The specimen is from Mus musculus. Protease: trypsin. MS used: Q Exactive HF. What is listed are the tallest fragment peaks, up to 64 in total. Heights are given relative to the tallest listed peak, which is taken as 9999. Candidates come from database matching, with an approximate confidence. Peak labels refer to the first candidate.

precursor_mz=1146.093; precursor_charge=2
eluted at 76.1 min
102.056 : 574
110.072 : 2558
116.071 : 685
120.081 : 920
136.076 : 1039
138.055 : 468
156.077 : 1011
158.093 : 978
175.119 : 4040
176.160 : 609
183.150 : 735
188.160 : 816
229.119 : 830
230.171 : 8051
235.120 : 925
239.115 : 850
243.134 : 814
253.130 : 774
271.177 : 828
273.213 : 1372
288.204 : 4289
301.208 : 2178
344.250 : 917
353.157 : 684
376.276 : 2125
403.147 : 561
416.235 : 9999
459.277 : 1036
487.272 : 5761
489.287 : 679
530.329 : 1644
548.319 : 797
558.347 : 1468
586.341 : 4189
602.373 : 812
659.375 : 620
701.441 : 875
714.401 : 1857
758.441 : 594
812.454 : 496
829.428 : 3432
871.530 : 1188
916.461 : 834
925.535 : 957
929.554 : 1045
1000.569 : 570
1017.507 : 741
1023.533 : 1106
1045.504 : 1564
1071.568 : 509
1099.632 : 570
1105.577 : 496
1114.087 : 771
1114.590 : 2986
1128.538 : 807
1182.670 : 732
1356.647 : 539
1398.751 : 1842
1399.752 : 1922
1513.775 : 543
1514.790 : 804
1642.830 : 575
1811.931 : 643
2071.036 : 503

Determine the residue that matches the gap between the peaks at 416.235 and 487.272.
The distance between the peaks is 71.037, which fits the residue mass of alanine (A), 71.037.

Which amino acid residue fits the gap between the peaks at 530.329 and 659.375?
The match is glutamate (E): gap 129.046, residue mass 129.043.

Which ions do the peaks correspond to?
y1 175.119, y2 288.204, y4 530.329, y5 659.375, y6 758.441, y7 871.530, y8 1000.569, y9 1099.632, b1 301.208, b2 416.235, b3 487.272, b4 586.341, b5 714.401, b6 829.428, b7 916.461, b8 1045.504, y1-17 158.093, y2-17 271.177, y10-64 1182.670, y12-64 1398.751, y13-64 1513.775, y16-64 1811.931, b9-64 1128.538, b11-64 1356.647, a1 273.213, a3 459.277, a4 558.347, a8 1017.507, parent-64^2 1114.087, int. VE 229.119, int. EL 243.134, imm. E 102.056, intact tag 230.171, y12-64 iso1 1399.752, y13-64 iso1 1514.790

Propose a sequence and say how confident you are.
[+229.1629]-ADAVQDSEM[+15.9949]VELVELEIR
Conf.: confident, 99%
Alternative assignments: none found

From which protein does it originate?
Elongation factor Tu, mitochondrial (Tufm, Q8BFR5), residues 183 to 200.

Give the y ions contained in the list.
y1, y2, y4, y5, y6, y7, y8 and y9.

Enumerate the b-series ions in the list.
b1, b2, b3, b4, b5, b6, b7 and b8.